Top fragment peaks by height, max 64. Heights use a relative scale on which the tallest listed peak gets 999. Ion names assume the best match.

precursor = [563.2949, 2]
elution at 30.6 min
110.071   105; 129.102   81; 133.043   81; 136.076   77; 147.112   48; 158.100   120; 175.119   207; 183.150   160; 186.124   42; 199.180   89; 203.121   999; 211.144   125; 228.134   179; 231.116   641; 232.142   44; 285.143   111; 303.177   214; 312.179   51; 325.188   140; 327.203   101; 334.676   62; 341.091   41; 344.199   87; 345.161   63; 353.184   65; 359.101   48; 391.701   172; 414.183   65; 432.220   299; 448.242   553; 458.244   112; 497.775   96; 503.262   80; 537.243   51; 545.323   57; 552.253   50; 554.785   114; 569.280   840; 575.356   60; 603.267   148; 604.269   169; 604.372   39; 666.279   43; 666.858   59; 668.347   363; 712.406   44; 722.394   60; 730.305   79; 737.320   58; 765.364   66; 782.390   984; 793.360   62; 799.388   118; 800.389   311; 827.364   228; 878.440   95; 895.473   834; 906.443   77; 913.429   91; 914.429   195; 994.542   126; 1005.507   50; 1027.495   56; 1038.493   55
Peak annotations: {"y1 +R": 175.119, "y2 +G": 232.142, "y3 +A": 303.177, "y4 +E": 432.220, "y5 +H": 569.280, "y5^2+": 285.143, "y6 +V": 668.347, "y6^2+": 334.676, "y7 +N": 782.390, "y7^2+": 391.701, "y8 +I": 895.473, "y8^2+": 448.242, "y9 +V": 994.542, "y9^2+": 497.775, "b2 +MV": 231.116, "b3 +I": 344.199, "b4 +N": 458.244, "y5-17": 552.253, "y7-17": 765.364, "y8-17": 878.440, "a2": 203.121, "precursor-17^2+": 554.785, "internal IN": 228.134, "internal VIN": 327.203, "immonium H": 110.071}
Peptide candidates:
- MVINVHEAGR	99%
Elemental formula: C47H80N16O14S
Calculated mass: 1124.5761 Da
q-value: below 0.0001
Protein's organism: Homo sapiens
Measured neutral mass: 1124.575 Da
Order taken from the database: none

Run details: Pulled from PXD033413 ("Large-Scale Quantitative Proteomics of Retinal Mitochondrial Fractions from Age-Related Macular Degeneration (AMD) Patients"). The biological material was derived from Homo sapiens. Sample details: material: retinal pigment epithelium, organelle-enriched fraction; clinical group: early AMD (Minnesota Grading System stage 2). enzyme=trypsin. Data were collected on Orbitrap Fusion Lumos.